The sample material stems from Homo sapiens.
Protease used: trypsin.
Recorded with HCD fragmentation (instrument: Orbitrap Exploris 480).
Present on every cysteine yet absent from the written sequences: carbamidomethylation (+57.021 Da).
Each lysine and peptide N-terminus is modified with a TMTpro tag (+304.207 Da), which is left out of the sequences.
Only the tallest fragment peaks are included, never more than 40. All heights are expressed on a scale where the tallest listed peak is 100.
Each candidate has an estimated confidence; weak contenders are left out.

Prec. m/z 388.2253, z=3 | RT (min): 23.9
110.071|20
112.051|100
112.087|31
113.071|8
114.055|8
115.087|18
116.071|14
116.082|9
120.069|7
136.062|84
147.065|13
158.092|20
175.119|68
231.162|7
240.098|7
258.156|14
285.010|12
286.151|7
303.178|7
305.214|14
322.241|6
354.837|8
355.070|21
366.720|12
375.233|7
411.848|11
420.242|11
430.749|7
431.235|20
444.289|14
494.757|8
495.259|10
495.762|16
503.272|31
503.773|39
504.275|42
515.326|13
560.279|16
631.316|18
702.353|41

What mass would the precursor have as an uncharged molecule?
First m/z − 1.00728, then × 3: 1161.654 Da.

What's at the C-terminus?
That is arginine (R).

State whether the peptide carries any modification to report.
Negative.

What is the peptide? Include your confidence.
RAAEQQR (confidence 99%)

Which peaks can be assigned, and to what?
175.119  y1
702.353  y6
112.087  imm R-NH3
431.235  y3
158.092  y1-NH3
631.316  y5
560.279  y4
305.214  intact tag
515.326  b2-NH3
366.720  b4++
286.151  y2-NH3
303.178  y2
430.749  b5++
231.162  b1++

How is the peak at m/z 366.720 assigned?
The signal at m/z 366.720 is annotated b4++: the first 4 residues (RAAE), charge 2+.